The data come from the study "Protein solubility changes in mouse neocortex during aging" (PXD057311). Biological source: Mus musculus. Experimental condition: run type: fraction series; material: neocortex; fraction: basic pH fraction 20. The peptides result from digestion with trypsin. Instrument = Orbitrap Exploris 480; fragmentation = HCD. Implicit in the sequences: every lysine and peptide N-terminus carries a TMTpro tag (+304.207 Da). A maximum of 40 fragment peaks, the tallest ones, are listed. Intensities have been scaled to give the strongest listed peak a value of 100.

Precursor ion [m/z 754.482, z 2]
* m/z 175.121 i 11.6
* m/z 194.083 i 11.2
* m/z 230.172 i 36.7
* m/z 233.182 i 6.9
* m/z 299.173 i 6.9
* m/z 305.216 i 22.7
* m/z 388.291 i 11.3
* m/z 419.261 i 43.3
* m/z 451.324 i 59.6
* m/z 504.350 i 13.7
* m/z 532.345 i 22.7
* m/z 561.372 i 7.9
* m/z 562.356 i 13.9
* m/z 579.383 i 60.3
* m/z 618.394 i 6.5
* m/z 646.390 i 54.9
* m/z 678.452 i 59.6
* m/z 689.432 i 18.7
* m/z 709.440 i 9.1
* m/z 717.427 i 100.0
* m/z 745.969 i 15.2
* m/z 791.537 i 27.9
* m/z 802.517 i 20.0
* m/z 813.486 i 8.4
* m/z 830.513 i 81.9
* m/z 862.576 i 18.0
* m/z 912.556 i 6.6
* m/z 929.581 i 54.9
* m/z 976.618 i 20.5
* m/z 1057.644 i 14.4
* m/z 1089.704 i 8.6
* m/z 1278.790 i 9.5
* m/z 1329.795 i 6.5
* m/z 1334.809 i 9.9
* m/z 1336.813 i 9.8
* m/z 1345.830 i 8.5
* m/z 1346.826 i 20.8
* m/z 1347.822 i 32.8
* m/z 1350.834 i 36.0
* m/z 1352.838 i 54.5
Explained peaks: 299.173: internal LNA | 305.216: intact tag | 419.261: b1 | 451.324: y1 | 504.350: a2 | 532.345: b2 | 561.372: y2-H2O | 562.356: y2-NH3 | 579.383: y2 | 618.394: a3 | 646.390: b3 | 678.452: y3 | 689.432: a4 | 717.427: b4 | 745.969: precursor-NH3++ | 791.537: y4 | 802.517: a5 | 813.486: b5-NH3 | 830.513: b5 | 862.576: y5 | 912.556: b6-NH3 | 929.581: b6 | 976.618: y6 | 1057.644: b7 | 1089.704: y7
Top candidate: NLNAIVQK
Match probability: 0.99
Alternative assignments: none
Chemical formula: C55[13C]14H120N14[15N]4O18
Backbone bonds with an ion: 7 of 7
Protein: Coronin-1A (Coro1a, O89053)
Protein positions: 439-446
Measured neutral mass: 1506.949 Da
Residues whose order the peaks leave open: none